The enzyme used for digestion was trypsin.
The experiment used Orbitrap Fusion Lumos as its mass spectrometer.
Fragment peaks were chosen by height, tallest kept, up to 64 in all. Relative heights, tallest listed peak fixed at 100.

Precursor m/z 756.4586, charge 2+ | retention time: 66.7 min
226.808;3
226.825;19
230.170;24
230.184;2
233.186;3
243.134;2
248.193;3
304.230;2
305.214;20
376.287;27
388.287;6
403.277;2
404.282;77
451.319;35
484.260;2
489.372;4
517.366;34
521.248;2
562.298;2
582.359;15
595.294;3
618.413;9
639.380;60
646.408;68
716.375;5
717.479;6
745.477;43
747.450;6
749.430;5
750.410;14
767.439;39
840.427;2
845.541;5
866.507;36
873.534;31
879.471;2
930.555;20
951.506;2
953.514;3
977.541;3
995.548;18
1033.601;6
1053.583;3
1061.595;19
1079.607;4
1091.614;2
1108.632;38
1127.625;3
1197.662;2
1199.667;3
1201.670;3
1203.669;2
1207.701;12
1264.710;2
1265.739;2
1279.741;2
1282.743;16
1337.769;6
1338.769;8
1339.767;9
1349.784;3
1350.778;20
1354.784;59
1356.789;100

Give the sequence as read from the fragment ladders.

Precursor neutral mass is 1510.903 Da (m/z 756.4586, charge state 2+).

y series | from C-terminus | start H2O + H+ (19.018):
y1 451.319: +432.301 = K(+304.21)
y2 582.359: +131.040 = M
y3 639.380: +57.021 = G
y4 767.439: +128.059 = Q
y5 866.507: +99.068 = V
y6 995.548: +129.041 = E
y7 1108.632: +113.084 = L/I
Spacing between the final y ion and MH+: 403.28 = V with the terminal +304.21

We read the b series from the N-terminus, starting from a proton (1.007):
b1 404.282: +403.275 = V with the terminal +304.21
b2 517.366: +113.084 = L/I
b3 646.408: +129.042 = E
b4 745.477: +99.069 = V
b5 873.534: +128.057 = Q
b6 930.555: +57.021 = G
b7 1061.595: +131.040 = M
From the last b ion up to MH+ less water: 432.30 = K(+304.21)

Match = (+304.21)-VLEVQGMK(+304.21), mass (calc.) = 1510.904 Da. Telling L from I takes more than these masses.

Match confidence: almost certain
Explained peaks: 451.319: y1; 582.359: y2; 639.380: y3; 767.439: y4; 866.507: y5; 995.548: y6; 1108.632: y7; 404.282: b1; 517.366: b2; 646.408: b3; 745.477: b4; 873.534: b5; 930.555: b6; 1061.595: b7; 749.430: y4-18; 750.410: y4-17; 977.541: y6-18; 1091.614: y7-17; 376.287: a1; 489.372: a2; 618.413: a3; 717.479: a4; 845.541: a5; 1033.601: a7; 747.450: parent-18^2; 243.134: int(LE); 305.214: whole tag